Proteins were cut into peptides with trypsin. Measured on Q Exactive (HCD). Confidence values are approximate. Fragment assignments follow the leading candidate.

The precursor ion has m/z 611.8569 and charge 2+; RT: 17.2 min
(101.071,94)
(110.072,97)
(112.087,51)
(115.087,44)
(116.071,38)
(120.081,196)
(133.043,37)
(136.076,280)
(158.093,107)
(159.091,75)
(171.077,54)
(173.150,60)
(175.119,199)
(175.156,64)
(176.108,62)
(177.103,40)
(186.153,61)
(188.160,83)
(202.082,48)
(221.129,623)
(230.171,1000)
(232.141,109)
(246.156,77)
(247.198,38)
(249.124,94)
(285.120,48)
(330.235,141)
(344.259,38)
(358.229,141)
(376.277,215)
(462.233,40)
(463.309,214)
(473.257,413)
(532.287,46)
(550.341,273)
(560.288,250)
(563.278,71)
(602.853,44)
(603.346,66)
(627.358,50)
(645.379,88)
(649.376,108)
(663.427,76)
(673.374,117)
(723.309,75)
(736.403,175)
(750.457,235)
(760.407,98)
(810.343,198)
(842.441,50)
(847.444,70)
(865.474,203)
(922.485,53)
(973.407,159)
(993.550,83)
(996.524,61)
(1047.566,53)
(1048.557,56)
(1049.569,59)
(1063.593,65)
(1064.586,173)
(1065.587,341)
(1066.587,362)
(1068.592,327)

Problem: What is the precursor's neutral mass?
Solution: (m/z − 1.00728) × 2 = 1221.699 Da.

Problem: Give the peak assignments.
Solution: 101.07 imm Q, 230.17 intact tag, 330.24 a1, 358.23 b1, 376.28 y1, 463.31 y2, 473.26 b2, 550.34 y3, 560.29 b3, 602.85 precursor-H2O++, 603.35 precursor-NH3++, 645.38 a4, 663.43 y4, 673.37 b4, 750.46 y5, 760.41 b5, 847.44 b6

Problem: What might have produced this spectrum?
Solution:
* (tmt)-QDSISSK(tmt) - secure

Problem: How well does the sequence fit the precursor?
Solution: Against the calculated m/z of 611.8558, the error is +1.8 ppm.